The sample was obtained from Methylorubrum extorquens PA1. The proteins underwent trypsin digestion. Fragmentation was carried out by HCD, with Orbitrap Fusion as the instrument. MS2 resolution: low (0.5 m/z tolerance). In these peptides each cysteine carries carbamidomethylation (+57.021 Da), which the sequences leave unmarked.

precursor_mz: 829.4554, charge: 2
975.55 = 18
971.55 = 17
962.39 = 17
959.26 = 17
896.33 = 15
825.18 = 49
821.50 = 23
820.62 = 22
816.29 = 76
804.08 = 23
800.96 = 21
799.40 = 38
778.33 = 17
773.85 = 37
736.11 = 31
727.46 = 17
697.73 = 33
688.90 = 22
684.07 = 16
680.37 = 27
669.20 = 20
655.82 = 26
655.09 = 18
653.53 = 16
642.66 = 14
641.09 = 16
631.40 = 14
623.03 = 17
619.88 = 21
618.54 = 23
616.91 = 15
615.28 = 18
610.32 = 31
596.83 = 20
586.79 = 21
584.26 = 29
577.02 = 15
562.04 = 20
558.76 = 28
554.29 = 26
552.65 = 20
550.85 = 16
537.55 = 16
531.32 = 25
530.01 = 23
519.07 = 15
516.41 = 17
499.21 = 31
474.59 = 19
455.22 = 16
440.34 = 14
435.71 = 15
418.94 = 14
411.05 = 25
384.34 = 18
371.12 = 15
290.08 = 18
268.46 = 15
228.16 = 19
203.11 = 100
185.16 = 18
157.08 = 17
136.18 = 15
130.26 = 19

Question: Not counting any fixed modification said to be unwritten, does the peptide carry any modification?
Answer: Yes, as follows: carbamylation on the N-terminus.

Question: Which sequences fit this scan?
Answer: {"(+43.01)-LLNAEITLDKTLSPS": 0.90}

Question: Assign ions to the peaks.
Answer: 157.08 is b1, 203.11 is y2, 290.08 is y3, 384.34 is b3, 455.22 is b4, 584.26 is b5, 680.37 is b6-NH3, 820.62 is parent-H2O²⁺

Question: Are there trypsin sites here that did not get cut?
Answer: 1 found, after K10.

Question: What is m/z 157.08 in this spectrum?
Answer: The signal at m/z 157.08 is annotated b1: the first residue (L), charge 1+.

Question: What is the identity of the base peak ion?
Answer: The ion y2 accounts for m/z 203.11: the last 2 residues (PS), charge 1+.